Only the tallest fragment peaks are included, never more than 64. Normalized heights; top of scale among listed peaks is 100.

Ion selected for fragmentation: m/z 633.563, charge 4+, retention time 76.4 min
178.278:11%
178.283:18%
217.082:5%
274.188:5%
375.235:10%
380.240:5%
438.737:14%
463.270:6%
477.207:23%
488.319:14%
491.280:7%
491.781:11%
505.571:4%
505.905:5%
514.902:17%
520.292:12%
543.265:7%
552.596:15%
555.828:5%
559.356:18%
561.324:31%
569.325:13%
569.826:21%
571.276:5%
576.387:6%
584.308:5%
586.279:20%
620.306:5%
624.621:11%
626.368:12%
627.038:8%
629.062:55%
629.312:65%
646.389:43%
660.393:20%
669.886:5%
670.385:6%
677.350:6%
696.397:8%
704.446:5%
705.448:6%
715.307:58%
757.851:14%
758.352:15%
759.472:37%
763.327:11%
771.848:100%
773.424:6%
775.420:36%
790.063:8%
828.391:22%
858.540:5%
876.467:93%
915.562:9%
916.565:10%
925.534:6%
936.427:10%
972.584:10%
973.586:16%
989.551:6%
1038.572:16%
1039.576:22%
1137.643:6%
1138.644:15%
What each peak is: 561.324 [y5]; 660.393 [y6 +V]; 775.420 [y7 +D]; 876.467 [y8 +T]; 438.737 [y8 2+]; 989.551 [y9 +L]; 790.063 [y21 3+]; 763.327 [b7]; 715.307 [b12 2+]; 477.207 [b12 3+]; 771.848 [b13 2+ +L]; 514.902 [b13 3+]; 828.391 [b14 2+ +L]; 552.596 [b14 3+]; 586.279 [b15 3+ +T]; 936.427 [b16 2+ +D]; 624.621 [b16 3+]; 629.062 [p-H2O 4+]; 629.312 [p-NH3 4+]; 217.082 [DT internal]
ID: YGSDKPDTRFDM(ox)LLTDVSDIVK (90%)
Modified residues: oxidation on M12 | Bond coverage: 8 of 21 | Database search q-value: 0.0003 | Protein's organism: Bacillus subtilis

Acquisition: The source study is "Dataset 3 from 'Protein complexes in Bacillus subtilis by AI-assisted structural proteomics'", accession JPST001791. Sample organism: Bacillus subtilis subsp. subtilis str. 168. In-cell crosslinking mass spectrometry with the cleavable crosslinker DSSO was used to map protein-protein interactions in Bacillus subtilis. For this dataset the soluble proteome of crosslinked cells was separated by protein size exclusion chromatography into pools, each digested, with crosslinked peptides enriched and fractionated by cation exchange and peptide size exclusion chromatography before LC-MS; results were used to validate AlphaFold-Multimer models. Proteins were proteolysed with trypsin. Instrument | Orbitrap Fusion Lumos.